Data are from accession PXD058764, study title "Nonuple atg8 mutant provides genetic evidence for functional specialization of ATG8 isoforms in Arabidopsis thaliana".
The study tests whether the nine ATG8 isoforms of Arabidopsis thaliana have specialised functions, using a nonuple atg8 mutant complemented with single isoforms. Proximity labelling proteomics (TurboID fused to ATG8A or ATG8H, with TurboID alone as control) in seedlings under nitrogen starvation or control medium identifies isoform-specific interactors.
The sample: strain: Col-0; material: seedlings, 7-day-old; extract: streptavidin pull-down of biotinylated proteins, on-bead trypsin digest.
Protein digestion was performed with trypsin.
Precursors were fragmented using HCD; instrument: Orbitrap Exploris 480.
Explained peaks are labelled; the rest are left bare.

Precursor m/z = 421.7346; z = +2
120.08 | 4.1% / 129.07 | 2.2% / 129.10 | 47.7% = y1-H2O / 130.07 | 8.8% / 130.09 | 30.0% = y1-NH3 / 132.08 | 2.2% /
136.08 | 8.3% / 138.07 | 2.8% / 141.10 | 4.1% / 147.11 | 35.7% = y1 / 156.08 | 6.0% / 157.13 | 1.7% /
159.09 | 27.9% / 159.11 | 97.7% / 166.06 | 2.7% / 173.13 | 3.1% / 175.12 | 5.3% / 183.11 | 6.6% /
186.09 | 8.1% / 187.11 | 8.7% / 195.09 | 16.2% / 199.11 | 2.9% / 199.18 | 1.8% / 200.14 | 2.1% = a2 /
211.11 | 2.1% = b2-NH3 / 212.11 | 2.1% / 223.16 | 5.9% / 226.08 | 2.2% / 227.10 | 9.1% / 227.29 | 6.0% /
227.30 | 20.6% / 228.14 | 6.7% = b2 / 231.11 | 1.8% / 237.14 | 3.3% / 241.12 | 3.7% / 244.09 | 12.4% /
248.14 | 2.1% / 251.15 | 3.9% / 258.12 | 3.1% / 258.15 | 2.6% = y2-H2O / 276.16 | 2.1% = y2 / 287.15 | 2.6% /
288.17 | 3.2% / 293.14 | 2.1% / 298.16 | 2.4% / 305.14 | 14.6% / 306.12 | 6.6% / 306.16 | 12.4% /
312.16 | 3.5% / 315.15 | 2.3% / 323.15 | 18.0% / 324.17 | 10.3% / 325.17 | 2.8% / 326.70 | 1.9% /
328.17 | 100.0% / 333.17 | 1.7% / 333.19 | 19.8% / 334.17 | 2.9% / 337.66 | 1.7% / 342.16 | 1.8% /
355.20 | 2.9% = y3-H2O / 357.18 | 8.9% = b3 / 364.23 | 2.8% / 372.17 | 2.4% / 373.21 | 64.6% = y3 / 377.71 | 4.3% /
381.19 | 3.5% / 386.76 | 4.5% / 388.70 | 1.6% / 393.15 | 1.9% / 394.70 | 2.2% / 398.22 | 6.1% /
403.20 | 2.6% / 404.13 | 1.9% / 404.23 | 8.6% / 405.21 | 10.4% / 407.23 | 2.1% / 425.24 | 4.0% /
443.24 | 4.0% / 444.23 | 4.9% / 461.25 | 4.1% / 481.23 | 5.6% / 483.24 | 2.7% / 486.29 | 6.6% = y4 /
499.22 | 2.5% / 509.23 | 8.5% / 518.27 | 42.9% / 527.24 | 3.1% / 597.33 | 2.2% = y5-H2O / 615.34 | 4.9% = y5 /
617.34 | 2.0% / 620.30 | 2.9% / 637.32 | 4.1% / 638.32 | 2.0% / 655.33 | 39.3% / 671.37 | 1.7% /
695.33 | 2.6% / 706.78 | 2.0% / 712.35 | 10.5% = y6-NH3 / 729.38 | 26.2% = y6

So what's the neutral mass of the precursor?
Mass (neutral) 841.455 Da, computed as (m/z − 1.00728) × 2.

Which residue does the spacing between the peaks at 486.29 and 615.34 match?
The spacing comes out at 129.05. That corresponds to glutamate (E), residue mass 129.04.

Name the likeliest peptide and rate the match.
{"INEIPEK": 0.98}

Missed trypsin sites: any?
None were missed.

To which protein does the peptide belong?
Phototropin-1 (PHOT1, O48963), residues 398 to 404; number of other genes with the same peptide: 5.

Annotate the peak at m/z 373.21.
The peak at m/z 373.21 is assigned to y3, which represents the last 3 residues (PEK), charge 1+.

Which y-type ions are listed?
y1, y2, y3, y4, y5 and y6.